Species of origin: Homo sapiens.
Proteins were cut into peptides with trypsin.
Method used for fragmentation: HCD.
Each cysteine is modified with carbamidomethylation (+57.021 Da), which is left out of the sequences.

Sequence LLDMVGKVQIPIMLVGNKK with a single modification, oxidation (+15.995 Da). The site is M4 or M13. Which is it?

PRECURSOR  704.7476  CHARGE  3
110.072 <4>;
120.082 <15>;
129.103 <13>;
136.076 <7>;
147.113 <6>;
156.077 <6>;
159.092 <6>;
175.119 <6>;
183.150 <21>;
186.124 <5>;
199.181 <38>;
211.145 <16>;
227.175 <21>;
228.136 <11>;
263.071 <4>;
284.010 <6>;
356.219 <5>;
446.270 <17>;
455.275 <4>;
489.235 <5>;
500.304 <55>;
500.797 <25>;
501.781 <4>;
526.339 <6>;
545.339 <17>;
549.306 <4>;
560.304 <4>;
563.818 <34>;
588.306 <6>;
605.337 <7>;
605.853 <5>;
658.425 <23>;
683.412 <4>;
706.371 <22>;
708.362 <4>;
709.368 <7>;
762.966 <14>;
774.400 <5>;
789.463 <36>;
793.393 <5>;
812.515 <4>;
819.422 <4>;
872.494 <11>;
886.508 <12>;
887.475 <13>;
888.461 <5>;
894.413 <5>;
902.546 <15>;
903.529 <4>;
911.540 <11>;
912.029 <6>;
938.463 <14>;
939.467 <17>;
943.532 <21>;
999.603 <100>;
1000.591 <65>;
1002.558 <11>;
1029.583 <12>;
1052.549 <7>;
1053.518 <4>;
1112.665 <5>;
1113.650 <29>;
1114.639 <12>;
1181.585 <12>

The modification is located at M4, i.e. LLDM[Oxidation]VGKVQIPIMLVGNKK. Supporting ion data: y9++ at 500.304, y7 at 789.463 and y9 at 999.603. Fit: M4, not M13.

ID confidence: confident, 99%
Peak identities:
  147.113 y1
  446.270 y4
  545.339 y5
  658.425 y6
  789.463 y7
  902.546 y8
  999.603 y9
  500.304 y9++
  762.966 y14++
  812.515 y15++
  943.532 y17++
  227.175 b2
  489.235 b4
  588.306 b5
  872.494 b8
  1113.650 b10
  605.853 b11++
  129.103 y1-H2O
  911.540 y17-CH4SO++
  199.181 a2
  683.412 precursor-CH4SO+++
  183.150 internal IP-CO
  186.124 internal GK
  211.145 internal IP
  228.136 internal VQ
  263.071 internal DM[Oxidation]